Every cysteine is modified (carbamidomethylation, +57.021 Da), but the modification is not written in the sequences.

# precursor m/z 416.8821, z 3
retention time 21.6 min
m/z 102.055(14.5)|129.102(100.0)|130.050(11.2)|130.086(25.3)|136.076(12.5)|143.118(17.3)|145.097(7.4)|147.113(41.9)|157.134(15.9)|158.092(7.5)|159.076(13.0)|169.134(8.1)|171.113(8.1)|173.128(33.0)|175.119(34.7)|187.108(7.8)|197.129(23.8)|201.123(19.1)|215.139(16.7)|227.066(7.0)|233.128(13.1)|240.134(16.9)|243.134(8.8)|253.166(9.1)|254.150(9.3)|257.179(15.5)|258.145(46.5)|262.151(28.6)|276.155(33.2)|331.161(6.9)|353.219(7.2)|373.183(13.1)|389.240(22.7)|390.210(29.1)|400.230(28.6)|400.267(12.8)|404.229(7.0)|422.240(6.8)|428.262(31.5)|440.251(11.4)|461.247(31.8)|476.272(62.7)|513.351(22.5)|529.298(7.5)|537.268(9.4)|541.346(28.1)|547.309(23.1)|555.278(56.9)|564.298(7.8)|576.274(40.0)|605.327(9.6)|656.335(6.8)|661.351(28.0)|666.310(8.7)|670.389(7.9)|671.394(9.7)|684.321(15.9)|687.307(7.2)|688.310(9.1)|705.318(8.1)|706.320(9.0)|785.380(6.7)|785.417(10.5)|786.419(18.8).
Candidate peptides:
1. ELKSDEASLEK: 99%
Calculated mass: 1247.6245 Da | Error: -0.0 ppm | Cleavages seen: 6 of 10 | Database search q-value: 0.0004 | Protein's organism: Sulfurospirillum multivorans | Precursor neutral mass: 1247.624 Da | Order taken from the database: E1-L2, K3-E6
Peak labels: 102.055: a1, 129.102: y1-H2O, 130.086: y1-NH3, 147.113: y1, 215.139: a2, 243.134: b2, 258.145: y2-H2O, 276.155: y2, 331.161: internal KSD, 353.219: b3-H2O, 389.240: y3, 440.251: b4-H2O, 476.272: y4, 529.298: y5-H2O, 547.309: y5, 555.278: b5-H2O, 684.321: b6-H2O

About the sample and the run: Species listed for the study: Sulfurospirillum multivorans and Sulfurospirillum cavolei NBRC 109482. Proteomics of Sulfurospirillum multivorans and Sulfurospirillum cavolei to study fermentative hydrogen production. Cells were grown on pyruvate alone (fermentation) or pyruvate with fumarate as electron acceptor (respiration), and their proteomes were compared to identify the hydrogenase and enzymes involved in fermentation. Experimental condition: material: cells; extract: crude extract, short SDS gel cleanup. The proteins underwent trypsin digestion. Acquired on Orbitrap Fusion with HCD.